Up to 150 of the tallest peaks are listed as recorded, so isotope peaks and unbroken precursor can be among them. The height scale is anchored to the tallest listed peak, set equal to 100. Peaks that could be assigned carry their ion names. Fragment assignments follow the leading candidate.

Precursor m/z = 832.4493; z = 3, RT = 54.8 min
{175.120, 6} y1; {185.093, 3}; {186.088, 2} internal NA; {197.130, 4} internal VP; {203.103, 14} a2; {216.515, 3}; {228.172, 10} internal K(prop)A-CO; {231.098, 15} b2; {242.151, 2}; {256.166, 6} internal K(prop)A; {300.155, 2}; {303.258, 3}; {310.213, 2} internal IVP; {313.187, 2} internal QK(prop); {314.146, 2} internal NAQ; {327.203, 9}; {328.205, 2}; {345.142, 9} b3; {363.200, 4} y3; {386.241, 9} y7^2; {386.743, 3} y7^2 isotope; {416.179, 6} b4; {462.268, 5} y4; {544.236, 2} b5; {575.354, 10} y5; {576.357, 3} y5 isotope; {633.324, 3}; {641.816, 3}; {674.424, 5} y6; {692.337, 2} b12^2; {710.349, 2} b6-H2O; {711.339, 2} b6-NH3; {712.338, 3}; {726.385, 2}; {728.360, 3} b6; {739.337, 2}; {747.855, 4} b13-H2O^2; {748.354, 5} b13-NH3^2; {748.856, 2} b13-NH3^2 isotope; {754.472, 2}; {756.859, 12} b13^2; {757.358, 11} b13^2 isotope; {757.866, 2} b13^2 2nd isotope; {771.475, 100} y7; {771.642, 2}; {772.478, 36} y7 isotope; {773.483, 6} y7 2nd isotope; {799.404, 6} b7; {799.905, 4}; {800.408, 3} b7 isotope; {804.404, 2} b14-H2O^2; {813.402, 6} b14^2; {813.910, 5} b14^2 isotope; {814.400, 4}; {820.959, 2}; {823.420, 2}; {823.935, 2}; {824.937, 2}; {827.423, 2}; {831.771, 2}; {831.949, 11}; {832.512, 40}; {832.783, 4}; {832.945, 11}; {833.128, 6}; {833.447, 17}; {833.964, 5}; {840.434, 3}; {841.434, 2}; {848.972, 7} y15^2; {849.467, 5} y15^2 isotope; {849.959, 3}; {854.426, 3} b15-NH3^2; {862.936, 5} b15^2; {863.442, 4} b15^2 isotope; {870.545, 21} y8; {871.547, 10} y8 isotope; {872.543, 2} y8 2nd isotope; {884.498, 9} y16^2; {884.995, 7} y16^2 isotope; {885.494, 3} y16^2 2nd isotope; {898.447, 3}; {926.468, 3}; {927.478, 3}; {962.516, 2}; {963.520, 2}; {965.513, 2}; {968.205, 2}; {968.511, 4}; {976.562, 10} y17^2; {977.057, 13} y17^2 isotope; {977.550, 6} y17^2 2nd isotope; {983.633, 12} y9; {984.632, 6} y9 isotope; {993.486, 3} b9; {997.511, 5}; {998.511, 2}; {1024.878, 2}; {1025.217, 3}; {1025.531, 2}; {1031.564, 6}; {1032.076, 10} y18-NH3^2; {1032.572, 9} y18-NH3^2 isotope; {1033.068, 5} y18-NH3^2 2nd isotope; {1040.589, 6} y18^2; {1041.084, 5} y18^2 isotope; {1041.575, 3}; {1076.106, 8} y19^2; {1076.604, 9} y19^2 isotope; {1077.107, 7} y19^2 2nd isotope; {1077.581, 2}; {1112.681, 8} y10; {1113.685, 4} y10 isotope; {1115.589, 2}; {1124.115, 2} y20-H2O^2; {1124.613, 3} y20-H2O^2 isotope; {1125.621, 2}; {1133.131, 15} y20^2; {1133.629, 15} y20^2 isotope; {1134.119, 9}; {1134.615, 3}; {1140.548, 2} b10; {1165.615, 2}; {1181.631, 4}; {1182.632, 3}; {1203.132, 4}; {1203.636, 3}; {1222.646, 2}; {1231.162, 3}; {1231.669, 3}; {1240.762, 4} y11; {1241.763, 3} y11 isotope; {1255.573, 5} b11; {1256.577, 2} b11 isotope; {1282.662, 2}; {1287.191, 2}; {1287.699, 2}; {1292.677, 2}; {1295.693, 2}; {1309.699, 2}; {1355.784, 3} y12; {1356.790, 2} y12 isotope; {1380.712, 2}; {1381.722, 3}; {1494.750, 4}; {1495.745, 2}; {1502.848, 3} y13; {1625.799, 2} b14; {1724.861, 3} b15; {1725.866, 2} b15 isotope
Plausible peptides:
* TENAQK(prop)AGHFDKEIVPVLVSTR - 90%
Matched intensity: 69%
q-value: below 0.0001
Protein: Acetyl-CoA acetyltransferase, cytosolic (ACAT2, Q9BWD1)
Position in protein: 189-210
Residues the ladder does not order: T1-E2, G8-H9, S20-T21

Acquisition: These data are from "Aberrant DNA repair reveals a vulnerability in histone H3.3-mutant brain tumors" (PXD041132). The sample material stems from Homo sapiens. Sample details: strain: U2OS; material: cells (histone gel bands from total extract). The enzyme used for digestion was trypsin. MS instrument: Q Exactive HF | fragmentation: HCD.